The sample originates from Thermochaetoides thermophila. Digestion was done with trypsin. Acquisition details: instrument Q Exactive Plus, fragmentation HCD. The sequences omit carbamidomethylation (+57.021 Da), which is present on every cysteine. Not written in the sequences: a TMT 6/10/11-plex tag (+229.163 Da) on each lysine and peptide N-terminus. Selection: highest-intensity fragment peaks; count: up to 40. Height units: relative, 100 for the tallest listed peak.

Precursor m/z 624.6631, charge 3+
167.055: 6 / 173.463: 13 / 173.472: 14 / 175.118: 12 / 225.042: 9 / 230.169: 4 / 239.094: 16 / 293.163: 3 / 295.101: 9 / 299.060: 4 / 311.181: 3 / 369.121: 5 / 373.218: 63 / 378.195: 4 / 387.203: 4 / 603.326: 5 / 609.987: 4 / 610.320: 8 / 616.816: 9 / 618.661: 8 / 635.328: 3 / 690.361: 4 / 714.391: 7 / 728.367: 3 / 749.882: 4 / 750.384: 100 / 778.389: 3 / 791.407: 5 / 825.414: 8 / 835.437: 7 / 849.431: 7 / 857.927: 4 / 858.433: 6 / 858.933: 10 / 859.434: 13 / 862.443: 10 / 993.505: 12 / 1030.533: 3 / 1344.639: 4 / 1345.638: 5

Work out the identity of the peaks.
175.12: y1 +R; 373.22: y3 +PT; 635.33: y12(2+); 778.39: y15(2+) +ASQ; 603.33: b4; 690.36: b5 +S; 791.41: b6 +T; 862.44: b7 +A; 1030.53: b9 +PA; 750.38: b13(2+); 849.43: b15(2+) +PT; 728.37: y6-17; 825.41: y7-17; 993.51: y9-17; 618.66: parent-18(3+); 230.17: whole tag

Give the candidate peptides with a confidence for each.
SASQSTAPAPTRDPTR - confident, 99%